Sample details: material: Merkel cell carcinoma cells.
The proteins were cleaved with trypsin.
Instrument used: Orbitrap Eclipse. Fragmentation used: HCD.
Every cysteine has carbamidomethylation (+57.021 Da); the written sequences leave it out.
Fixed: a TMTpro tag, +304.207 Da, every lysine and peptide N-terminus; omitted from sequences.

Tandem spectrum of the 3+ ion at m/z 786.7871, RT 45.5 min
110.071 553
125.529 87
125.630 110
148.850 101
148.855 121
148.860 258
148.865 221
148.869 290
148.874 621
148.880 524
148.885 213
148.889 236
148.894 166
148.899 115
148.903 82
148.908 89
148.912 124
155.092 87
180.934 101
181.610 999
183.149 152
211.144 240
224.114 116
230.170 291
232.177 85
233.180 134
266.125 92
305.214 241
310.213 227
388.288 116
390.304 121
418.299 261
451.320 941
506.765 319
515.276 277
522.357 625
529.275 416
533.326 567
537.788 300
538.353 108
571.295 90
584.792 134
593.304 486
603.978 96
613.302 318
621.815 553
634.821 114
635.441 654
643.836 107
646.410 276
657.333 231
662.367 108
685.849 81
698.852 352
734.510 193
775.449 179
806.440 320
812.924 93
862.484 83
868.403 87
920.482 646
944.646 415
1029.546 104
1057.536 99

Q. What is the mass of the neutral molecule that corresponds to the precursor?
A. Take the m/z, subtract 1.00728, multiply what remains by 3, and you get 2357.339 Da.

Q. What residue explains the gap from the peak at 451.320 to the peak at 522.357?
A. The separation is 71.037, consistent with alanine (A) at residue mass 71.037.

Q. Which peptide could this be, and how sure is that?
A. IDICNHQGATPLVLAK
Match confidence: 0.99

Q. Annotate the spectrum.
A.
* 110.071 = Imm-H
* 183.149 = internal-PL-28
* 211.144 = internal-PL
* 266.125 = internal-HQ
* 305.214 = whole tag
* 310.213 = internal-PLV
* 390.304 = a1
* 418.299 = b1
* 451.320 = y1
* 522.357 = y2
* 529.275 = b6^2
* 533.326 = b2
* 584.792 = b7-17^2
* 593.304 = b7^2
* 613.302 = b8-17^2
* 621.815 = b8^2
* 635.441 = y3
* 646.410 = b3
* 657.333 = b9^2
* 698.852 = b10-18^2
* 734.510 = y4
* 806.440 = b4
* 812.924 = b12^2
* 920.482 = b5
* 944.646 = y6
* 1029.546 = a6
* 1057.536 = b6

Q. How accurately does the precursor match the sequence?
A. The calculated m/z comes out at 786.7868, for an error of +0.4 ppm.

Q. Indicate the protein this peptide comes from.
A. Ankyrin repeat domain-containing protein 46 (ANKRD46, Q86W74), residues 101 to 116.